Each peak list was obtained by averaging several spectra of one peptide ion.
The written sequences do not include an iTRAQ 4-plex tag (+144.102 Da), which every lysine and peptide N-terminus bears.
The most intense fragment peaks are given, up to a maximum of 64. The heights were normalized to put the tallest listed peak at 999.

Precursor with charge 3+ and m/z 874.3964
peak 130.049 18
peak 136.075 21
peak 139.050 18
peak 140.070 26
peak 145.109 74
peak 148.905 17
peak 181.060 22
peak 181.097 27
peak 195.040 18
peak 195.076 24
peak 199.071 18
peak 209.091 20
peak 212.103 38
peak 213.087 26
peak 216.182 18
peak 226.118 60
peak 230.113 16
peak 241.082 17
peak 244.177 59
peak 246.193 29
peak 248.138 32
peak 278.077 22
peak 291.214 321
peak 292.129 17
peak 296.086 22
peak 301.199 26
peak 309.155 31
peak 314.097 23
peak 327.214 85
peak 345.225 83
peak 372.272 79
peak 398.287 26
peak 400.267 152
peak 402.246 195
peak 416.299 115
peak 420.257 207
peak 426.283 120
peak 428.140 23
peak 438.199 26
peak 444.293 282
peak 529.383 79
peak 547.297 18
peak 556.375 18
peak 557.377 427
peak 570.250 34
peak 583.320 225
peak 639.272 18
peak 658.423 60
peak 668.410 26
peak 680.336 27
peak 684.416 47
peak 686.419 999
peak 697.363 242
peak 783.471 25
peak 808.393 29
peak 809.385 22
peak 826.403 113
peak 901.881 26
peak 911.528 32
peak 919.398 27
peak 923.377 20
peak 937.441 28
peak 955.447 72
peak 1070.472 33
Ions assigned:
y1: 291.21
y2: 420.26
y3: 583.32
y4: 697.36
y5: 826.40
y6: 955.45
y7: 1070.47
b1: 244.18
b2: 345.23
b3: 444.29
b4: 557.38
b5: 686.42
b6: 783.47
b7: 911.53
y2-H2O: 402.25
y4-NH3: 680.34
y5-H2O: 808.39
y5-NH3: 809.39
y6-H2O: 937.44
y14-H3PO4++: 919.40
b2-H2O: 327.21
b3-H2O: 426.28
b5-H2O: 668.41
a1: 216.18
a3: 416.30
a4: 529.38
a5: 658.42
internal-QT-H2O: 212.10
internal-PQ: 226.12
internal-QT: 230.11
internal-PQTEN: 570.25
Y immonium: 136.08
cleaved tag: 145.11
Candidates, best first:
1. VTVLEPQTENS[Phospho]EDEENYEK, probability 0.65
2. VTVLEPQT[Phospho]ENSEDEENYEK, probability 0.35
Localization is not certain.
Source protein: EMP1 trafficking protein-7 (PTP7, O97336)
Organism: Plasmodium falciparum

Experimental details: Organism(s): Plasmodium falciparum. The fragments were produced by HCD.